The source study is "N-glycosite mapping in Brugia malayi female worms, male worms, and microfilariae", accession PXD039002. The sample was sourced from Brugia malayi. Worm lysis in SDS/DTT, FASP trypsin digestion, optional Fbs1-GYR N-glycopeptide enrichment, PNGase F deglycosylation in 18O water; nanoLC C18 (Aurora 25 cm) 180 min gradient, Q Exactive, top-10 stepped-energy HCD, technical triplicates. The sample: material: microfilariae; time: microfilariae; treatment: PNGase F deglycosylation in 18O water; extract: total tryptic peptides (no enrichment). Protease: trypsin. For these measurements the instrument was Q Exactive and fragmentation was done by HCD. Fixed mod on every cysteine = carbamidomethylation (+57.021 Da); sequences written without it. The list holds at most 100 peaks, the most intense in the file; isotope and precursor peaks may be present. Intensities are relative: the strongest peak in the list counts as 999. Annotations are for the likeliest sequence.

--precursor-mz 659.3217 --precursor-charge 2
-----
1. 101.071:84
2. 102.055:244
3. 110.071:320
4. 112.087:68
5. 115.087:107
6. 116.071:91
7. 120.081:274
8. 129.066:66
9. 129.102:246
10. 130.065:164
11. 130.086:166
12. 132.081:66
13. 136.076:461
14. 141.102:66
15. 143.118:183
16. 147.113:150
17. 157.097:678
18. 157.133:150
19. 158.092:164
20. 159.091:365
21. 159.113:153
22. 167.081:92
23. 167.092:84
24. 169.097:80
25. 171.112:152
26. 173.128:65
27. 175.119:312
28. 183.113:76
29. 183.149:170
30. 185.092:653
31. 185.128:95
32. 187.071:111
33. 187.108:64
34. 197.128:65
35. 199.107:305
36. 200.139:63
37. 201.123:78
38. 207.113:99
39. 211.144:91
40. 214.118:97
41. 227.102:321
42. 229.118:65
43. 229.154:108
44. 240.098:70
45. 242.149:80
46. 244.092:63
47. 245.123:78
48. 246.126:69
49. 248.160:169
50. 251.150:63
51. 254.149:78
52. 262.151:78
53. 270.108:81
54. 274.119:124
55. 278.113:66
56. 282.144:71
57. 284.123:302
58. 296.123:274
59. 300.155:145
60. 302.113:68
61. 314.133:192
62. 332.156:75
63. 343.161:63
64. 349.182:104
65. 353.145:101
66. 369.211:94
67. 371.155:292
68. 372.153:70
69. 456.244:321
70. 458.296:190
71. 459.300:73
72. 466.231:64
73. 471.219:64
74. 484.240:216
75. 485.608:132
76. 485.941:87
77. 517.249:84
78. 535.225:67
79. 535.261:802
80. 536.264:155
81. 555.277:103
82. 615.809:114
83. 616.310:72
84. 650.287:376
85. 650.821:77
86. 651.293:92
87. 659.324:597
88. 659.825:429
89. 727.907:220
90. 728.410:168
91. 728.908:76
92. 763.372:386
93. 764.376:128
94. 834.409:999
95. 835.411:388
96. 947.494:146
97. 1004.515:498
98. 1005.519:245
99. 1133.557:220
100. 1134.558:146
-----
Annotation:
- 175.119: y1 +R
- 262.151: y2 +S
- 349.182: y3 +S
- 535.261: y4 +W
- 650.287: y5 +D
- 763.372: y6 +I
- 834.409: y7 +A
- 947.494: y8 +I
- 1004.515: y9 +G
- 1133.557: y10 +E
- 615.809: y11^2 +P
- 185.092: b2 +SP
- 314.133: b3 +E
- 371.155: b4 +G
- 484.240: b5 +I
- 555.277: b6 +A
- 158.092: y1-NH3
- 245.123: y2-NH3
- 332.156: y3-NH3
- 517.249: y4-H2O
- 167.081: b2-H2O
- 296.123: b3-H2O
- 353.145: b4-H2O
- 466.231: b5-H2O
- 157.097: a2
- 343.161: a4
- 456.244: a5
- 659.324: precursor^2
- 143.118: internal GI-CO
- 157.133: internal IA-CO
- 171.112: internal GI
- 185.128: internal IA
- 187.071: internal EG
- 199.107: internal PE-CO
- 201.123: internal ID-CO
- 227.102: internal PE
- 229.118: internal ID
- 242.149: internal GIA
- 274.119: internal WS
- 282.144: internal EGI-H2O
- 284.123: internal PEG
- 300.155: internal EGI
- 302.113: internal DW
- 102.055: imm(E)
- 112.087: imm(R-NH3)
- 159.091: imm(W)
- 536.264: y4 isotope
- 616.310: y11^2 isotope
- 651.293: y5 isotope
- 659.825: precursor^2 isotope
- 764.376: y6 isotope
- 835.411: y7 isotope
- 1005.519: y9 isotope
- 1134.558: y10 isotope
Top hit: SPEGIAIDWSSR 90%
Modifications: none | Explained intensity: 70% | Backbone bonds with an ion: 11 of 11 | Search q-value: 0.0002 | Protein's organism: Brugia malayi | Measured neutral mass: 1316.629 Da | Order taken from the database: none